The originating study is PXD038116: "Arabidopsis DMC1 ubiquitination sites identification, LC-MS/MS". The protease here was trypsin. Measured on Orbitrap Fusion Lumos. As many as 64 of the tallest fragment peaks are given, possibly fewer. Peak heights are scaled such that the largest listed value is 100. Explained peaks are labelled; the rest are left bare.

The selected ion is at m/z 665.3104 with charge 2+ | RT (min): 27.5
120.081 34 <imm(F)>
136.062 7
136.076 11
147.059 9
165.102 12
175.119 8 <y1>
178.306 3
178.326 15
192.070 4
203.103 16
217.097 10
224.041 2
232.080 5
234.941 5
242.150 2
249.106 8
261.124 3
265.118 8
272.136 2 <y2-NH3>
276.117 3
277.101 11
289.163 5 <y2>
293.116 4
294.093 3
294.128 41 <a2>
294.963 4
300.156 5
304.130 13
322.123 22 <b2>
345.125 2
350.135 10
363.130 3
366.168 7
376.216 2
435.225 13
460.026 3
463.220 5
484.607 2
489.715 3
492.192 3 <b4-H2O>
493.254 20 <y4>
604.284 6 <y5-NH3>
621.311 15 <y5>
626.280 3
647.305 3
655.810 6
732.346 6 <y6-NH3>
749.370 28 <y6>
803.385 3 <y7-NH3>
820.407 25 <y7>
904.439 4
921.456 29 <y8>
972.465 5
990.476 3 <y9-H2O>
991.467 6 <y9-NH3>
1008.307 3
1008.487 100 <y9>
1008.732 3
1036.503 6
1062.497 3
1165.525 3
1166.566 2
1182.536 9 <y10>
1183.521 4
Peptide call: FC(+71.04)STAQQGFNR
Posterior probability: 0.90
Molecular formula: C56H84N18O18S
Share of listed intensity explained: 59%
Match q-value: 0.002
Measured neutral mass: 1328.606 Da
Order not shown by the fragments: G8-F9